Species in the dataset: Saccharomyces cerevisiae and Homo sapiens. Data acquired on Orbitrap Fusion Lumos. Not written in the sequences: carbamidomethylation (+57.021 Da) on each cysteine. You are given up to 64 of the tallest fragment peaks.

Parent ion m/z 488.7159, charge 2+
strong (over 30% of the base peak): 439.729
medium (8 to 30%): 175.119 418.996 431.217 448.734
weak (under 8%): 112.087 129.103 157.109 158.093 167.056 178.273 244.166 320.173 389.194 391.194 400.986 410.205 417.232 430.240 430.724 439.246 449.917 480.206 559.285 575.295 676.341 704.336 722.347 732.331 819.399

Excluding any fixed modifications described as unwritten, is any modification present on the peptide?
Yes, the peptide bears phosphorylation on S3.

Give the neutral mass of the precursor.
975.417 Da, i.e. (m/z − 1.00728) × 2.

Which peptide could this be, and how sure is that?
RYS[Phospho]VSER [probable, 95%]

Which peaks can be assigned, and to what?
m/z 175.119: y1 +R
m/z 391.194: y3 +SE
m/z 320.173: b2 +RY
m/z 157.109: y1-18
m/z 158.093: y1-17
m/z 559.285: y5-98
m/z 722.347: y6-98
m/z 389.194: b3-98
m/z 575.295: b5-98
m/z 704.336: b6-98
m/z 439.729: parent-98(2+)
m/z 480.206: parent-17(2+)
m/z 112.087: imm(R-17)